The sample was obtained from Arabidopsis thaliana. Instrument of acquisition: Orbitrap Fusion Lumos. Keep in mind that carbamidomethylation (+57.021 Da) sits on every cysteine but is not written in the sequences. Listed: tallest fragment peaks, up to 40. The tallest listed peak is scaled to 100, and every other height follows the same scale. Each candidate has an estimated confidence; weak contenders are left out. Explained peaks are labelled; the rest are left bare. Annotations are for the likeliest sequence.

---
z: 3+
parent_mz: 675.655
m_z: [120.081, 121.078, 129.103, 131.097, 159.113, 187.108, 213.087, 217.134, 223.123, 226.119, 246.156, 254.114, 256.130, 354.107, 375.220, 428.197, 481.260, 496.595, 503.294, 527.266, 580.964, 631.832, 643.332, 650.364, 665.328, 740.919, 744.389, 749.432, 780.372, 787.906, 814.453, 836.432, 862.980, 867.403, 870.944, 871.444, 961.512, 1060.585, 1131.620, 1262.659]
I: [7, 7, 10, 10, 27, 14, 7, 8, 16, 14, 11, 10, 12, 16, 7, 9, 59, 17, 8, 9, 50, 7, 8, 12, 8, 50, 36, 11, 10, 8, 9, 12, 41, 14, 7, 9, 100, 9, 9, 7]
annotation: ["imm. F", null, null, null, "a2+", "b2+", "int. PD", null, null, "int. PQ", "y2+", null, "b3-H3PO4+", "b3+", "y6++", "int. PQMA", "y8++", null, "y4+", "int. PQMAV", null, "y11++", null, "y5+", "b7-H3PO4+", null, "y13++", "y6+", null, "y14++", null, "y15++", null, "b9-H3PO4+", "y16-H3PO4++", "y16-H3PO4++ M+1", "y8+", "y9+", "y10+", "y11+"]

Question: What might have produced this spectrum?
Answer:
1. SVS(ph)PSPQMAVPDVFKEAR - 0.98

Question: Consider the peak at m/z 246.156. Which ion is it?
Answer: The m/z 246.156 peak is y2+, meaning the last 2 residues (AR), charge 1+.